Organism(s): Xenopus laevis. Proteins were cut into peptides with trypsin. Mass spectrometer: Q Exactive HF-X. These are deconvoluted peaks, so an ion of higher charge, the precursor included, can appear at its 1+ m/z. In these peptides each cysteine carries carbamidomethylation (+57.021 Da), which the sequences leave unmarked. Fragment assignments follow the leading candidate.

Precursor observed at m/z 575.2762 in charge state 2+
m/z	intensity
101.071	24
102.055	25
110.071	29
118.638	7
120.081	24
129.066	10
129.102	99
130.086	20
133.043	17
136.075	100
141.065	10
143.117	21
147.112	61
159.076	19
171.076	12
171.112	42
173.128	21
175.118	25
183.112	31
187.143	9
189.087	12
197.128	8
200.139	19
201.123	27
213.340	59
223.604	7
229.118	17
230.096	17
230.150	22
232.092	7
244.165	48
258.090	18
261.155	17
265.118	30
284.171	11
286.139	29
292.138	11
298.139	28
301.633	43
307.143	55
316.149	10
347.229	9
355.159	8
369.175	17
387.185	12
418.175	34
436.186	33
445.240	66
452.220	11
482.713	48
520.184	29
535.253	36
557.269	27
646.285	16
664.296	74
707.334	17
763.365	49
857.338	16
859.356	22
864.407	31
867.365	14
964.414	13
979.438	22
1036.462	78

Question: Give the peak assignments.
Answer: 147.112 y_1; 307.143 y_2; 436.186 y_3; 535.253 y_4; 664.296 y_5; 763.365 y_6; 864.407 y_7; 979.438 y_8; 1036.462 y_9; 171.112 b_2; 286.139 b_3; 387.185 b_4; 129.102 y_1-H2O; 130.086 y_1-NH3; 418.175 y_3-H2O; 646.285 y_5-H2O; 369.175 b_4-H2O; 143.117 a_2; 298.139 internal-DTV-H2O; 316.149 internal-DTV; 102.055 immonium E; 133.043 immonium C(cam)

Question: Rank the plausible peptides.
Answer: LGDTVEVECK (0.99)

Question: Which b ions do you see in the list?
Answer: b2, b3 and b4.

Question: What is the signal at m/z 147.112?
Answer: The annotation at m/z 147.112 is y_1, which stands for the last residue (K), charge 1+.

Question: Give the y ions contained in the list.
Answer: y1, y2, y3, y4, y5, y6, y7, y8 and y9.

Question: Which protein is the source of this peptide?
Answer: Uncharacterized protein (XELAEV_18023478mg, A0A974D484), residues 310 to 319; the same sequence is also encoded elsewhere (other genes: 1).